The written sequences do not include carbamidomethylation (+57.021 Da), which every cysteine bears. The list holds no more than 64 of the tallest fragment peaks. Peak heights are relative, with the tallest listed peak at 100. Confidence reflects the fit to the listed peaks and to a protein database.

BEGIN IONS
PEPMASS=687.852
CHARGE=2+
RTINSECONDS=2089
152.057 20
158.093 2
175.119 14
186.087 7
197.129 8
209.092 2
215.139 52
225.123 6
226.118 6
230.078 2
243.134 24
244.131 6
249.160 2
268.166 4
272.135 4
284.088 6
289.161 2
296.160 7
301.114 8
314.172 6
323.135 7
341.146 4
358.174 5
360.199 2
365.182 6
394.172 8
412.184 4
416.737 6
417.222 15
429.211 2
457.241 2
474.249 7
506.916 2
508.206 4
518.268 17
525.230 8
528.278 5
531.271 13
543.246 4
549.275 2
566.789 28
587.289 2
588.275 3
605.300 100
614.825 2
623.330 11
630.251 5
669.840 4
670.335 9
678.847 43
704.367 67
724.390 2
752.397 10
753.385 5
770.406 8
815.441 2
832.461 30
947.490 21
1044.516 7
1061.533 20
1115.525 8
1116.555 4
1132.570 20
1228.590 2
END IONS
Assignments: 175.119: y1 +R; 289.161: y2 +N; 360.199: y3 +A; 417.222: y4 +G; 518.268: y5 +T; 605.300: y6 +S; 704.367: y7 +V; 832.461: y8 +K; 416.737: y8^2; 947.490: y9 +D; 474.249: y9^2; 1061.533: y10 +N; 531.271: y10^2; 1132.570: y11 +A; 566.789: y11^2; 623.330: y12^2 +L; 243.134: b2 +EL; 314.172: b3 +A; 543.246: b5 +ND; 770.406: b7 +KV; 158.093: y1-NH3; 272.135: y2-NH3; 587.289: y6-H2O; 588.275: y6-NH3; 815.441: y8-NH3; 1044.516: y10-NH3; 225.123: b2-H2O; 296.160: b3-H2O; 525.230: b5-H2O; 752.397: b7-H2O; 753.385: b7-NH3; 215.139: a2; 678.847: parent-H2O^2; 186.087: internal-AN; 230.078: internal-ND; 244.131: internal-DK; 301.114: internal-AND; 358.174: internal-NDK; 429.211: internal-ANDK; 457.241: internal-NDKV
Potential peptides:
* ELANDKVSTGANR (0.99)
PTMs: none; Chemical formula: C55H95N19O22; Calculated monoisotopic mass: 1373.6899 Da; Bonds covered: 12 of 12; Order not fixed by the main ion series: none

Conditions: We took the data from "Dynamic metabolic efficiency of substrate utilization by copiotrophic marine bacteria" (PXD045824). Species in the dataset: Alteromonas macleodii and Ruegeria pomeroyi DSS-3. Experimental condition: strain: DSS-3; material: cells; medium: glucose + acetate. The peptides result from digestion with trypsin. Data acquired on Orbitrap Fusion.